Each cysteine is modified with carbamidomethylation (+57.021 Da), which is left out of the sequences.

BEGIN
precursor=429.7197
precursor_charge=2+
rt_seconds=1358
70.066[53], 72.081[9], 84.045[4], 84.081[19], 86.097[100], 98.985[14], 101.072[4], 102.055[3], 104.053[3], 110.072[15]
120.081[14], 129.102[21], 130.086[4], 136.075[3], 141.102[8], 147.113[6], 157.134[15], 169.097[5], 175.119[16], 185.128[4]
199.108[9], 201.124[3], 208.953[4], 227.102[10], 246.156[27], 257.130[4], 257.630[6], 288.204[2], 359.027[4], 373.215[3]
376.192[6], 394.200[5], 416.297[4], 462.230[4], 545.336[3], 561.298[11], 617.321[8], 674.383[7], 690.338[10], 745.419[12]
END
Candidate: APEVTDAR (very high)
Formula: C35H59N11O14
Monoisotopic mass: 857.4243 Da
Mass error: +0.6 ppm
Matched intensity: 34%
Backbone bonds with an ion: 6 of 7
Source protein: Probable inactive receptor kinase At5g16590 (At5g16590, Q9FMD7)
Residues whose order the peaks leave open: T5-D6
Ions assigned: 70.07 (P immonium) | 72.08 (V immonium) | 84.05 (E-H2O immonium) | 102.06 (E immonium) | 141.10 (a2) | 169.10 (b2) | 175.12 (y1) | 246.16 (y2) | 394.20 (y7 2+) | 462.23 (y4) | 561.30 (y5) | 690.34 (y6)

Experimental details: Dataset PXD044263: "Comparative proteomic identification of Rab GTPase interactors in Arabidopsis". This one is from Arabidopsis thaliana. Sample details: strain: Col-0; material: roots; treatment: naphthyl acetic acid; dose: 5 µM; time: 3 days after treatment (17 days growth); medium: 0.3x Murashige and Skoog, 1% sucrose, liquid; extract: anti-GFP co-immunoprecipitation of crosslinked microsomes. Peptides were generated by digestion with trypsin. Spectra were acquired on Q Exactive.